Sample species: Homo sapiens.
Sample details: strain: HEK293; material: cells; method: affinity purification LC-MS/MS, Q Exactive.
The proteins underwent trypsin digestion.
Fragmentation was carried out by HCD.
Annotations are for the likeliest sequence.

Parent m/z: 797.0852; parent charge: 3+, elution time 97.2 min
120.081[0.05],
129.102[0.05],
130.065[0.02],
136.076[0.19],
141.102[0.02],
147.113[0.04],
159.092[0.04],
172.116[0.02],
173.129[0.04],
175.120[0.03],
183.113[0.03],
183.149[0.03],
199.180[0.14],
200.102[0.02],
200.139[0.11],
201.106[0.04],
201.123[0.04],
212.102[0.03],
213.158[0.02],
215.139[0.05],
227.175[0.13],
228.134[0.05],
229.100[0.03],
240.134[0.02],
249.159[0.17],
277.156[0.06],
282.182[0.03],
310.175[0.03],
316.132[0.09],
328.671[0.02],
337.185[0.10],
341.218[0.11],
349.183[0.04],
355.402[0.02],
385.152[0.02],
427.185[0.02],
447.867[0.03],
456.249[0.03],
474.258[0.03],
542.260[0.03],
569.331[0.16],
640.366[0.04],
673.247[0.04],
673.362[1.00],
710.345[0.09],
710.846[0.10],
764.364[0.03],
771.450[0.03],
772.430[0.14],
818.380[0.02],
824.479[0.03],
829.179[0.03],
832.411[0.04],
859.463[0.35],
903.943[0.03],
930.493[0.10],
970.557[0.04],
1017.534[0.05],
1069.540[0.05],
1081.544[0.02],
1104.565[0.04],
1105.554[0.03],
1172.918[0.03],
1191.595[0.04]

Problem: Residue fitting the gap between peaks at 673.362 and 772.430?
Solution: The spacing of 99.068 matches valine (V), whose residue mass is 99.068.

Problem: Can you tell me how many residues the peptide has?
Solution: 25 residues long.

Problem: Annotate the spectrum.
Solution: 673.362 -> y6; 859.463 -> y8; 569.331 -> b6-H2O; 199.180 -> int. LL-CO; 772.430 -> y7; 227.175 -> int. LL; 200.139 -> int. NL-CO; 930.493 -> y9; 710.846 -> y14^2 isotope; 337.185 -> y6^2; 710.345 -> y14^2; 316.132 -> int. PMS; 228.134 -> int. NL; 1017.534 -> y10; 970.557 -> b11; 1104.565 -> y11; 201.123 -> b2; 1191.595 -> y12; 349.183 -> y3; 173.129 -> a2; 201.106 -> int. PM-CO; 229.100 -> int. PM; 175.120 -> y1; 824.479 -> b9-H2O; 456.249 -> b5-H2O; 183.113 -> b2-H2O; 212.102 -> int. PN; 282.182 -> b3-H2O; 474.258 -> b5; 328.671 -> y6-NH3^2; 200.102 -> int. AAG

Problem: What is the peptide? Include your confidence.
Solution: LSVSSLLAAGAPMSSSASVPNLSSR, 99%

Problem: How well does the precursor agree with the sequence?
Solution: Calculated m/z: 797.0846; error: +0.8 ppm.

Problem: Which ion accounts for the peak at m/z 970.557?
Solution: The ion observed at m/z 970.557 is b11. It represents the first 11 residues (LSVSSLLAAGA), charge 1+.